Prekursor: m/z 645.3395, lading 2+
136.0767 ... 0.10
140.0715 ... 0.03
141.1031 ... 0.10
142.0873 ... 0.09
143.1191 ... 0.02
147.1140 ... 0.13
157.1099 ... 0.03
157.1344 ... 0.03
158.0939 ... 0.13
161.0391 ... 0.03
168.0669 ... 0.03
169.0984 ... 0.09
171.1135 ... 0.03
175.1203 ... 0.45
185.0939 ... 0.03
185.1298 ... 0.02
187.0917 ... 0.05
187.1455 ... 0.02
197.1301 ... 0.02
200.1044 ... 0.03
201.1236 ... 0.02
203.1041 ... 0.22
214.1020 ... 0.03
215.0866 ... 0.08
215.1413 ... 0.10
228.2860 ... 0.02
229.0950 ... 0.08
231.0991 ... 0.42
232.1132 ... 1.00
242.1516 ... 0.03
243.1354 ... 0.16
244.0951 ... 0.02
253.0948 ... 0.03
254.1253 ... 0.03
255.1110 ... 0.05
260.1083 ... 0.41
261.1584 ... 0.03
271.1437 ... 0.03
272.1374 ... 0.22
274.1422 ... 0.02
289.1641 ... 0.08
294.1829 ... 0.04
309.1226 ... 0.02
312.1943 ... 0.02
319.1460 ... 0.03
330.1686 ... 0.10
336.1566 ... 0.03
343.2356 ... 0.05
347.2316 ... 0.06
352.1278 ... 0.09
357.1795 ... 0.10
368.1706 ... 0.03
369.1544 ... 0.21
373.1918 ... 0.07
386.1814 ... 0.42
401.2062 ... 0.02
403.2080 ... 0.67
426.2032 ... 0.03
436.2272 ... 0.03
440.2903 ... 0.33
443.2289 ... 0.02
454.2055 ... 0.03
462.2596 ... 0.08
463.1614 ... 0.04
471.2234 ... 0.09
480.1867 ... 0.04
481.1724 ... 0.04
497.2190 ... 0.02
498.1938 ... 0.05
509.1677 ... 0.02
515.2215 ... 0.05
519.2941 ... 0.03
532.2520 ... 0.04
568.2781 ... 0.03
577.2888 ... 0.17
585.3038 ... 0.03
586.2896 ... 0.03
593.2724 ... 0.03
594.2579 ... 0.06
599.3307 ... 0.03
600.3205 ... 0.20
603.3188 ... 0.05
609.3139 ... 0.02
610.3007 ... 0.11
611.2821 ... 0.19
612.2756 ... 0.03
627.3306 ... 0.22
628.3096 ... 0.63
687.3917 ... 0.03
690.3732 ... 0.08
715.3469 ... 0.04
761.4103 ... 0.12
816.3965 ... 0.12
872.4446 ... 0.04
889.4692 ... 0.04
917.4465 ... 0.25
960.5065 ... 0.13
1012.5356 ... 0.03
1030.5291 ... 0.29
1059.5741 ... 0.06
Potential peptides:
* TEVAQAIN[Deamidated]DSLK	high
Modified residues: deamidation on N8; Formula: C54H92N14O22; Calculated mass: 1288.6511 Da; Matched intensity: 16%; Bonds covered: 9 of 11; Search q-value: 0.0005; Precursor neutral mass: 1288.664 Da
Annotation:
y1 147.1140
a2 203.1041
b2 231.0991
b3 330.1686
y3 347.2316
b4 401.2062
y4 462.2596
y5 577.2888
y6 690.3732
y7 761.4103
y8-17 872.4446
y8 889.4692
y9 960.5065
y10 1059.5741

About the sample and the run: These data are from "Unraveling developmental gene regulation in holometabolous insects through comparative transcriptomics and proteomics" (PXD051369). Organism of origin: Bombyx mori. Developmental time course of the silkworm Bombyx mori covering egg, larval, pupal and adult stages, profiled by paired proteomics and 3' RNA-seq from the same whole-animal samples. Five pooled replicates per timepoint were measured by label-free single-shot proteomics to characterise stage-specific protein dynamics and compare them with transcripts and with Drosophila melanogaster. Recorded for this sample: material: whole animal; time: egg, freshly laid (white); stage: egg. Digestion enzyme: trypsin. Spectra were recorded on Orbitrap Exploris 480 using HCD fragmentation.